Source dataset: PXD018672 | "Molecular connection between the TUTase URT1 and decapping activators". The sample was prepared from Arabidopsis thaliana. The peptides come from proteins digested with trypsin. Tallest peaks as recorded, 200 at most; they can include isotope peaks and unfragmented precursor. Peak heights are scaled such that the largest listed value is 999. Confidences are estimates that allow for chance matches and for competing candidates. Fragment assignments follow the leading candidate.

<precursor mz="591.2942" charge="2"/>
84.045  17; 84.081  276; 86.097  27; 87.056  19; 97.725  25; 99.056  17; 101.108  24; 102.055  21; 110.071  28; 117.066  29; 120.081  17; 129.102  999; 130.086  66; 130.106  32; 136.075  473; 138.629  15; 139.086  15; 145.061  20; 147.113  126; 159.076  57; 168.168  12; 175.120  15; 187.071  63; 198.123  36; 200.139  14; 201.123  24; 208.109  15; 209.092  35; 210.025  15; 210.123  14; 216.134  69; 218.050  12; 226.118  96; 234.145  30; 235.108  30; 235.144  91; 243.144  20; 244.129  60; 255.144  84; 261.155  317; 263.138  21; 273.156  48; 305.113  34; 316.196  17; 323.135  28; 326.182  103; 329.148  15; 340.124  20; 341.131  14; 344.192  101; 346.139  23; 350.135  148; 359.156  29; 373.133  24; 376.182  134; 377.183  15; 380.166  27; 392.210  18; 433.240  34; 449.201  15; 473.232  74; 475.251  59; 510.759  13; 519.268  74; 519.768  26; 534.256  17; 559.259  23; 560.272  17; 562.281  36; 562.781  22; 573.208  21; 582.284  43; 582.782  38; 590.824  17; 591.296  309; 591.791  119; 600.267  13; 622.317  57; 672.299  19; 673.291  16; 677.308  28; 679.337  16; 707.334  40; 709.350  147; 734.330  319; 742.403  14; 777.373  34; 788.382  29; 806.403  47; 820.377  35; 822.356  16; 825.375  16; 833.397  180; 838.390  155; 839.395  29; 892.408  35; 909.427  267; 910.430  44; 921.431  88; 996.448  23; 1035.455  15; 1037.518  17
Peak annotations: 84.05 imm(E-H2O), 84.08 imm(K-NH3), 87.06 imm(N), 101.11 imm(K), 102.06 imm(E), 117.07 a2, 120.08 imm(F), 129.10 y1-H2O, 130.09 y1-NH3, 130.11 y1-H2O M+1, 145.06 b2, 147.11 y1, 243.14 y2-H2O, 244.13 y2-NH3, 255.14 b3-H2O, 261.16 y2, 273.16 b3, 316.20 a4, 326.18 b4-H2O, 344.19 b4, 359.16 y3-NH3, 376.18 y3, 377.18 y3 M+1, 449.20 internal SFVD, 473.23 b5, 475.25 y4, 510.76 y9-NH3++, 519.27 y9++, 519.77 y9++ M+1, 560.27 b6, 582.28 prec-H2O++, 582.78 prec-H2O++ M+1, 591.30 prec++, 622.32 y5, 679.34 a7, 707.33 b7, 709.35 y6, 788.38 b8-H2O, 806.40 b8, 820.38 y7-H2O, 838.39 y7, 839.40 y7 M+1, 892.41 y8-NH3, 909.43 y8, 910.43 y8 M+1, 921.43 b9, 1037.52 y9
Peptide: GSKAESFVDNK, probability 0.99
Elemental formula: C50H80N14O19
Backbone bonds with an ion: 9 of 10